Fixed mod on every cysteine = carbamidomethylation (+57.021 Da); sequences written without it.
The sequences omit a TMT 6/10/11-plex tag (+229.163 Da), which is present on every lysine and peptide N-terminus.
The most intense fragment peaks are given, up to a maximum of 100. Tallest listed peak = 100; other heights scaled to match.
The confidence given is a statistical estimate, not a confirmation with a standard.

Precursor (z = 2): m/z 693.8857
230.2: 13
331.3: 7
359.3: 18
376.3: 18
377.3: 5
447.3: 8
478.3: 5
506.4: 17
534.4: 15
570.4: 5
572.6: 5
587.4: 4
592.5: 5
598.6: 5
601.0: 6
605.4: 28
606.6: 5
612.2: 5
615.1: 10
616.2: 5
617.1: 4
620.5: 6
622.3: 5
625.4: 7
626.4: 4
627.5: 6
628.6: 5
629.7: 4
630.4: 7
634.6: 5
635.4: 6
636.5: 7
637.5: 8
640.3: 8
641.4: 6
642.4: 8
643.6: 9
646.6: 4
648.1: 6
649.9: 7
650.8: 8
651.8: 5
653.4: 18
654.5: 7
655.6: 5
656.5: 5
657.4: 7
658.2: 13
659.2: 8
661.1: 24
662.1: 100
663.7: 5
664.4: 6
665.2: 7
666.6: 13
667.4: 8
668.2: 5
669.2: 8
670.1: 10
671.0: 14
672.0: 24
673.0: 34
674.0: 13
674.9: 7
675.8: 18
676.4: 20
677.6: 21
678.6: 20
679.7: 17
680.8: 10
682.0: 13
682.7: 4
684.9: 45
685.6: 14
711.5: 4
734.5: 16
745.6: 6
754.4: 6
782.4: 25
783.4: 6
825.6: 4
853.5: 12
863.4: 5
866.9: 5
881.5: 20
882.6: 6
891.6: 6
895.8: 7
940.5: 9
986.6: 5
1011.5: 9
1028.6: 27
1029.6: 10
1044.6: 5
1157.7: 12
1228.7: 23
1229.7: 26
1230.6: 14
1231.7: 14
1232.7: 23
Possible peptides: {"EFFEASAK": "99%"}
Modified residues: only the fixed ones; Elemental formula: C59[13C]8H101N11[15N]2O18; Error: -2.0 ppm; Explained intensity: 31%; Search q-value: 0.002; Specificity: one end was not made by the enzyme; Residues the ladder does not order: none
Assignments:
y1+ 376.3
y2+ 447.3
y3+ 534.4
y4+ 605.4
y5+ 734.5
y6+ 881.5
y7+ 1028.6
b1+ 359.3
b2+ 506.4
b3+ 653.4
b4+ 782.4
b5+ 853.5
b6+ 940.5
b7+ 1011.5
y4-H2O+ 587.4
b3-H2O+ 635.4
a1+ 331.3
a2+ 478.3
a3+ 625.4
a4+ 754.4
precursor-H2O++ 684.9
y1+ M+1 377.3
y4+ M+1 606.6
b3+ M+1 654.5
b4+ M+1 783.4
y6+ M+1 882.6
y7+ M+1 1029.6

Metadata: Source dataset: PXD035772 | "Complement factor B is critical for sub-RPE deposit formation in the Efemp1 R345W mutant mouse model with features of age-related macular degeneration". Sampled organism(s): Mus musculus. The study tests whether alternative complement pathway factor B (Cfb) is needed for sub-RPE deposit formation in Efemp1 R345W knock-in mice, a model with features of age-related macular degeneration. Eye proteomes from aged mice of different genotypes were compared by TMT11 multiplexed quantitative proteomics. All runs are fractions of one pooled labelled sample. The peptides come from proteins digested with trypsin. Measured on Orbitrap Fusion Lumos (CID). MS2 resolution: low (0.5 m/z tolerance).